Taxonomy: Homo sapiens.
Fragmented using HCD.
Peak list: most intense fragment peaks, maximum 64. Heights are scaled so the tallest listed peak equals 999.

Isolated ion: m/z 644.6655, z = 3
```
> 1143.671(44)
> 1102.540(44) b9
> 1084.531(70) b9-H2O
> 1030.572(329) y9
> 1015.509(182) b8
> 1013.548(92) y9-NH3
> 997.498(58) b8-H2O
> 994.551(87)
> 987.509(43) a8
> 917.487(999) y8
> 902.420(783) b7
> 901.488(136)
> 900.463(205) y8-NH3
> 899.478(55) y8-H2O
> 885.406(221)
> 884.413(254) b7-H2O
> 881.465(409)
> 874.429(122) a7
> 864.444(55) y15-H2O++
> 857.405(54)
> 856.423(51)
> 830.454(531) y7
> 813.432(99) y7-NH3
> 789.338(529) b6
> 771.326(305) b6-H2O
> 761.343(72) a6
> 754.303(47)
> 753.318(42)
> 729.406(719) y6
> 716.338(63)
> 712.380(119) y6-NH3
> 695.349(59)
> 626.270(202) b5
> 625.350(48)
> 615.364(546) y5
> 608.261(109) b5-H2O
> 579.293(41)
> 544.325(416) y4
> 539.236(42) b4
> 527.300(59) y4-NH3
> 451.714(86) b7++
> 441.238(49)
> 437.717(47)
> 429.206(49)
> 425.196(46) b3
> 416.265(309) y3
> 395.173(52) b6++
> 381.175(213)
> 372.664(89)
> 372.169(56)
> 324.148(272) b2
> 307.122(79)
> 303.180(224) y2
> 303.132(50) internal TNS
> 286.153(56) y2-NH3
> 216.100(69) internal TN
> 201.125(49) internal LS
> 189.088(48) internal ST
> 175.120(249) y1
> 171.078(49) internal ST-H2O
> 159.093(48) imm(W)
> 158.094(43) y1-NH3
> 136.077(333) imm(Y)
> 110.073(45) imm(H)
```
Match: WHTNSYLLSTNAQLQR
Assignment confidence: 98%
Runners-up: none
Formula: C85H130N26O26 | Mass error: +5.0 ppm | Explained intensity: 83% | Bonds covered: 14 of 15 | Protein match: Tektin-2 (TEKT2, Q9UIF3) | Position in protein: 17-32 | Observed mass: 1930.975 Da | Order not shown by the fragments: W1-H2